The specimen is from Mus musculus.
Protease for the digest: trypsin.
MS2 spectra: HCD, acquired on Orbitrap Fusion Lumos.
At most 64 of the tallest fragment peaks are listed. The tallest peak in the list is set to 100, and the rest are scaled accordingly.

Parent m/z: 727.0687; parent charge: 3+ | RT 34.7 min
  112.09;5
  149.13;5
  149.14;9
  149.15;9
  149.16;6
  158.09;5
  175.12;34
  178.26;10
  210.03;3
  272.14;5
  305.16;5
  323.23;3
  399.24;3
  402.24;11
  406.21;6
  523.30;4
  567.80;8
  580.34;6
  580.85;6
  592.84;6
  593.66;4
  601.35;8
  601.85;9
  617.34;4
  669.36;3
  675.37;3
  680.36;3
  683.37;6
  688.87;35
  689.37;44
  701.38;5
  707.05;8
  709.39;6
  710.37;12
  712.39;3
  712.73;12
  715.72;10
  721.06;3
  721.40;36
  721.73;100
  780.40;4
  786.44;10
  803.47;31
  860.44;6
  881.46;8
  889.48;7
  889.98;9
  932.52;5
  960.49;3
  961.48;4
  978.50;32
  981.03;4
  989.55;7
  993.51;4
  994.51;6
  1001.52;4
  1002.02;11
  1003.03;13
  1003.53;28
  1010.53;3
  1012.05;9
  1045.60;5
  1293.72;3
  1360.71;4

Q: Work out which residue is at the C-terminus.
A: Arginine, i.e. R.

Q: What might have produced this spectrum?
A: [TMTpro]-RNLDIERPTYTNLNR
Estimated probability: 99%

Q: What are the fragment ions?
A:
- y1, 175.12
- y5, 617.34
- y6, 780.40
- y8, 978.50
- y9^2, 567.80
- y11^2, 688.87
- b4, 803.47
- b6, 1045.60
- b6^2, 523.30
- b7^2, 601.35
- b12^2, 889.48
- y1-NH3, 158.09
- y2-NH3, 272.14
- y8-H2O, 960.49
- y8-NH3, 961.48
- y11-NH3^2, 680.36
- b4-NH3, 786.44
- b7-NH3^2, 592.84
- prec-H2O^3, 721.06
- prec-NH3^3, 721.40
- internal-IER, 399.24
- imm. R-NH3, 112.09
- b7^2+i, 601.85
- y11^2+i, 689.37
- b12^2+i, 889.98

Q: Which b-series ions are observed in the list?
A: b4, b6, b7 and b12.

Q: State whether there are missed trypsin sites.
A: 1 (after R1).

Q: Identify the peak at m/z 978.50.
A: At m/z 978.50: y8, corresponding to the last 8 residues (PTYTNLNR), charge 1+.